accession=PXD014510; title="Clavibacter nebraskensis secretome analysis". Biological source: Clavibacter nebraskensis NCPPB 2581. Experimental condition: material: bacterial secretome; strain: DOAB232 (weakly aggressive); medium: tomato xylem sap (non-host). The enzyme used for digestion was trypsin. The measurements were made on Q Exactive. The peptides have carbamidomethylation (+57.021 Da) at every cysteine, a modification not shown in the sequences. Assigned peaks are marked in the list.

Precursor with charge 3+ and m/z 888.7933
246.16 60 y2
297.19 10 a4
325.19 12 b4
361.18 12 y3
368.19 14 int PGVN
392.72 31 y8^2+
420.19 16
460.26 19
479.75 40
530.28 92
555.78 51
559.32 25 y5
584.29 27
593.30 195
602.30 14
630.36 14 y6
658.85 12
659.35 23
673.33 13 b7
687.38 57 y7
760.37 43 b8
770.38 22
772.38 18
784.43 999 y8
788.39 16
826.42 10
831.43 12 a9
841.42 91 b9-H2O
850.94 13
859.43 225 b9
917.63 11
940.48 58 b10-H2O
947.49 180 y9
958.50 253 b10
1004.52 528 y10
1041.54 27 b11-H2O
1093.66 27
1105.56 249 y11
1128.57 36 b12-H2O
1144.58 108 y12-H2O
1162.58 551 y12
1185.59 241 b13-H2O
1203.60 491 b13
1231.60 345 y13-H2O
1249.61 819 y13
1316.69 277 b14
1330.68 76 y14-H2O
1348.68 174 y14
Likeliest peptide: APGVNSFSVVTSGLVSGTGYPGAVVDAR
Posterior probability: 0.98
Chemical formula: C117H186N32O39; Calculated monoisotopic mass: 2663.3555 Da; Precursor mass error: +1.0 ppm; Share of listed intensity explained: 91%; Source protein: Hypothetical membrane protein (CMN_02225, A0AAI8ZJI4); Position in protein: 147-174; Observed mass: 2663.358 Da